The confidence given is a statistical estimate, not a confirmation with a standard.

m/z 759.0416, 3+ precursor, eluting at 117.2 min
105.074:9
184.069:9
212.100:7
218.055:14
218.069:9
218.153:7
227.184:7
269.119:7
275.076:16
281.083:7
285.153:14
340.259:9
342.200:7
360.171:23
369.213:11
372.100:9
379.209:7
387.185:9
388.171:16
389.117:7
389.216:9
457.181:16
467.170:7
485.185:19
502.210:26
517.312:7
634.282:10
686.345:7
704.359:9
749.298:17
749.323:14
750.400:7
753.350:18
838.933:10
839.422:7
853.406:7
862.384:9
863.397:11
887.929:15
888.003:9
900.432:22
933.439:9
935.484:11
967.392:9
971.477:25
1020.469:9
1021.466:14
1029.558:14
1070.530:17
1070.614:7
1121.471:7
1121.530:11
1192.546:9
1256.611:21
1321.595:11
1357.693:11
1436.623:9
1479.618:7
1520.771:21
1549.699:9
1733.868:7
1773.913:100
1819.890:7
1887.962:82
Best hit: GC(cam)GLNPGVYTSVVAHMDWIAK (0.99)
Chemical formula: C101H155N27O29S2 | Theoretical neutral mass: 2274.0925 Da | Matched intensity: 50% | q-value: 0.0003 | Source protein: Mastin (D915_004913, A0A4E0R3S3) | Taxon: Fasciola hepatica | Observed mass: 2274.103 Da
Fragment matches:
105.074:9 <?>
184.069:9 <?>
212.100:7 <?>
218.055:14 <?>
218.069:9 <?>
218.153:7 <y2>
227.184:7 <?>
269.119:7 <?>
275.076:16 <b3>
281.083:7 <?>
285.153:14 <?>
340.259:9 <?>
342.200:7 <?>
360.171:23 <a4>
369.213:11 <?>
372.100:9 <?>
379.209:7 <?>
387.185:9 <?>
388.171:16 <b4>
389.117:7 <?>
389.216:9 <?>
457.181:16 <?>
467.170:7 <?>
485.185:19 <b5-17>
502.210:26 <b5>
517.312:7 <y4>
634.282:10 <?>
686.345:7 <?>
704.359:9 <?>
749.298:17 <?>
749.323:14 <?>
750.400:7 <?>
753.350:18 <prec-17(3+)>
838.933:10 <y15(2+)>
839.422:7 <?>
853.406:7 <?>
862.384:9 <?>
863.397:11 <?>
887.929:15 <?>
888.003:9 <?>
900.432:22 <y7>
933.439:9 <?>
935.484:11 <y17-18(2+)>
967.392:9 <?>
971.477:25 <y8>
1020.469:9 <b19-18(2+)>
1021.466:14 <?>
1029.558:14 <?>
1070.530:17 <y9>
1070.614:7 <?>
1121.471:7 <?>
1121.530:11 <?>
1192.546:9 <?>
1256.611:21 <?>
1321.595:11 <?>
1357.693:11 <y12>
1436.623:9 <?>
1479.618:7 <?>
1520.771:21 <y13>
1549.699:9 <?>
1733.868:7 <?>
1773.913:100 <y16>
1819.890:7 <?>
1887.962:82 <y17>

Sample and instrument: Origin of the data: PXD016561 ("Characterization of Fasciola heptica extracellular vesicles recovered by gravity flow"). The analysed material came from Fasciola hepatica. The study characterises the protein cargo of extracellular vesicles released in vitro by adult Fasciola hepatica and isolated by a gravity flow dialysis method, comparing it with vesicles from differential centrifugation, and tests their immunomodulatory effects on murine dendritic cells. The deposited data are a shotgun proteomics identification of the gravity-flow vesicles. The sample: material: extracellular vesicles from excretory-secretory products; time: adult stage, 5 h culture; extract: gravity flow dialysis isolation. Enzyme used for proteolysis: trypsin.